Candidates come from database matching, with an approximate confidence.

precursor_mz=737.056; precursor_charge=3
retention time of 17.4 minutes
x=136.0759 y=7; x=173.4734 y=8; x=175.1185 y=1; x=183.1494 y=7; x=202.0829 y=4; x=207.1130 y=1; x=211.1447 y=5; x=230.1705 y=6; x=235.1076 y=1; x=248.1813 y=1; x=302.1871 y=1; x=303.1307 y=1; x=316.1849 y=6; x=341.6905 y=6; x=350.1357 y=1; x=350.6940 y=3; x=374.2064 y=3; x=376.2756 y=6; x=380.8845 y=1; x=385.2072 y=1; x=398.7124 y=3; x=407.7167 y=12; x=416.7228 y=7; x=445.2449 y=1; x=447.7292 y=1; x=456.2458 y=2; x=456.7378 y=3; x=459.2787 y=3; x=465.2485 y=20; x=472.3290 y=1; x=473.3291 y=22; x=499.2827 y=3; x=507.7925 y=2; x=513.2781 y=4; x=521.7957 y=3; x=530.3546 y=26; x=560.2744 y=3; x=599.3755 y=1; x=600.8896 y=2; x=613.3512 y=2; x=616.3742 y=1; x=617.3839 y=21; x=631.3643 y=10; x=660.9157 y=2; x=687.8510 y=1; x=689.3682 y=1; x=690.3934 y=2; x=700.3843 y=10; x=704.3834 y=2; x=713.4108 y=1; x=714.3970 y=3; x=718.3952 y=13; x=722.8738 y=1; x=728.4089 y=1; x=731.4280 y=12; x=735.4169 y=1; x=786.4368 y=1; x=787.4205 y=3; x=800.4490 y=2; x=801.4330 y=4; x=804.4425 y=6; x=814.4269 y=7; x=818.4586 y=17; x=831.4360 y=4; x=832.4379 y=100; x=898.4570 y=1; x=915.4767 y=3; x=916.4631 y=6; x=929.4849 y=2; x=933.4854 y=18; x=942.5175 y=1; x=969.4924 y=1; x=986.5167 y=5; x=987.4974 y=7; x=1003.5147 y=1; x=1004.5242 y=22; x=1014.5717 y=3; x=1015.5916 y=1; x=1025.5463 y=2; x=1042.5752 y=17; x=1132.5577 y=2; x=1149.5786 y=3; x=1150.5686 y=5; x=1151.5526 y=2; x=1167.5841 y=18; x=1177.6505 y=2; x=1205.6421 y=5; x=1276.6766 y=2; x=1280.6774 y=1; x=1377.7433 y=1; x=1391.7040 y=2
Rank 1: (tmt)-GATATSNPLYADSNSGPK(tmt) 99%
Mods: a TMT 6/10/11-plex tag on the N-terminus and a TMT 6/10/11-plex tag on K18
Formula: C89[13C]8H155N23[15N]2O33
Backbone bonds with an ion: 14 of 17
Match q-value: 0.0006
Specificity: one end was not made by the enzyme
Order not fixed by the main ion series: G1-T3, A4-T5
Interpreted peaks:
376.2756 y1
473.3291 y2
530.3546 y3
617.3839 y4
731.4280 y5
818.4586 y6
933.4854 y7
1004.5242 y8
1167.5841 y9
1280.6774 y10
689.3682 y11++
459.2787 b3
631.3643 b5
718.3952 b6
832.4379 b7
929.4849 b8
1042.5752 b9
1205.6421 b10
1276.6766 b11
1391.7040 b12
599.3755 y4-H2O
713.4108 y5-H2O
714.3970 y5-NH3
800.4490 y6-H2O
801.4330 y6-NH3
915.4767 y7-H2O
916.4631 y7-NH3
986.5167 y8-H2O
987.4974 y8-NH3
1149.5786 y9-H2O
1150.5686 y9-NH3
613.3512 b5-H2O
700.3843 b6-H2O
814.4269 b7-H2O
1025.5463 b9-NH3
804.4425 a7
1177.6505 a10
183.1494 int. PL-CO
202.0829 int. SN
207.1130 int. YA-CO
211.1447 int. PL
235.1076 int. YA
303.1307 int. TSN
350.1357 int. YAD
374.2064 int. PLY
445.2449 int. PLYA
560.2744 int. PLYAD
136.0759 immonium Y
230.1705 cleaved tag

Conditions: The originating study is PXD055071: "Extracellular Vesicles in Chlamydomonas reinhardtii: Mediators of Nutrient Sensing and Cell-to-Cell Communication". Taxon: Chlamydomonas reinhardtii. Experimental condition: material: extracellular vesicles from culture medium. Proteolysis: trypsin. Fragmentation by HCD; spectra measured on Orbitrap Fusion.